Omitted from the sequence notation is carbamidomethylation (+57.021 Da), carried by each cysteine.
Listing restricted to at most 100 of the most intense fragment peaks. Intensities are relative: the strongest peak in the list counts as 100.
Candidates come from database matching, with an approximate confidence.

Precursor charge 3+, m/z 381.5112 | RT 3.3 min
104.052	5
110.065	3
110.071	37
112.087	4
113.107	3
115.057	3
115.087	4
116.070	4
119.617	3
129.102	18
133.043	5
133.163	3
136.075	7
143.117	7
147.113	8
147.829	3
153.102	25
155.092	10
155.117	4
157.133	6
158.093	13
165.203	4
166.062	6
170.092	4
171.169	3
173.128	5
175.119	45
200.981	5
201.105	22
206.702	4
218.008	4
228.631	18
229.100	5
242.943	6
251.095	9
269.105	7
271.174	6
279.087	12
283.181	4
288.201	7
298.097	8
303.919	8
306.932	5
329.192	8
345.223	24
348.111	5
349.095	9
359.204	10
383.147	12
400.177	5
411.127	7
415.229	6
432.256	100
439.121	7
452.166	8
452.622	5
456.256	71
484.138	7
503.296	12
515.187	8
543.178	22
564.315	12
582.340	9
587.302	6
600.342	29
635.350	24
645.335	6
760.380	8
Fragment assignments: y4 at 432.256, y1 at 175.119, imm H at 110.071, y6 at 600.342, y3 at 345.223, b4 at 543.178, y1-NH3 at 158.093, b3 at 383.147, y5 at 503.296, y6-H2O at 582.340, y7 at 760.380, internal-HC at 298.097, internal-MH at 269.105, y2 at 288.201, y4-NH3 at 415.229, y2-NH3 at 271.174, imm C(cam) at 133.043, imm M at 104.052, imm R-NH3 at 112.087
Peptide matches:
#1 NMHCPASGIR [99%]
PTMs: only the fixed ones
Formula: C45H75N17O14S2
Precursor error: -0.3 ppm
Matched intensity: 45%
Bonds covered: 7 of 9
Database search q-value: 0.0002

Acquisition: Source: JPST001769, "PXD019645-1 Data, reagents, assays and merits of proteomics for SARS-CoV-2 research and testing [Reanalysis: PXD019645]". The digestion used trypsin. Instrument | Orbitrap Fusion Lumos.